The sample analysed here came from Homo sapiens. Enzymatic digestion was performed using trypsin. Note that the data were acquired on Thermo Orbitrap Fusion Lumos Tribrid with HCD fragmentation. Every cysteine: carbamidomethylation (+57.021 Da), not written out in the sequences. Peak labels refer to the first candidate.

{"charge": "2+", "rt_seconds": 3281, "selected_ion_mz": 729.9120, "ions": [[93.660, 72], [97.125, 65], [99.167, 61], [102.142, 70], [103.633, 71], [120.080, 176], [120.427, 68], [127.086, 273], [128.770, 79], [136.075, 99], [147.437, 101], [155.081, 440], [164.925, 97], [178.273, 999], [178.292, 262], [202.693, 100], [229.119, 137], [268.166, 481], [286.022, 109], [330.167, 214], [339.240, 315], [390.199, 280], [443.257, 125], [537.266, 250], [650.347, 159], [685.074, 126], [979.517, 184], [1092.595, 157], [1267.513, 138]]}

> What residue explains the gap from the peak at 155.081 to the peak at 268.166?
For a gap of 113.085, the match is leucine or isoleucine (L/I), with residue mass 113.084.

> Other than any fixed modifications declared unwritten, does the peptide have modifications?
No, nothing to report.

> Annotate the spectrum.
390.199 y3 +NEK
537.266 y4 +F
650.347 y5 +L
979.517 y8 +TEV
1092.595 y9 +L
155.081 b2 +GP
268.166 b3 +L
127.086 a2
229.119 internal-EV
330.167 internal-TEV
120.080 Imm-F

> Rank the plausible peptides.
GPLVLTEVLFNEK [high]

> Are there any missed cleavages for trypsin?
None present.

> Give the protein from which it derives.
Eukaryotic translation initiation factor 5 (EIF5, P55010), residues 276 to 288.

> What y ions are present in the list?
y3, y4, y5, y8 and y9.

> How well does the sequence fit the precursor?
The theoretical m/z is 729.9138, which gives an error of -2.4 ppm.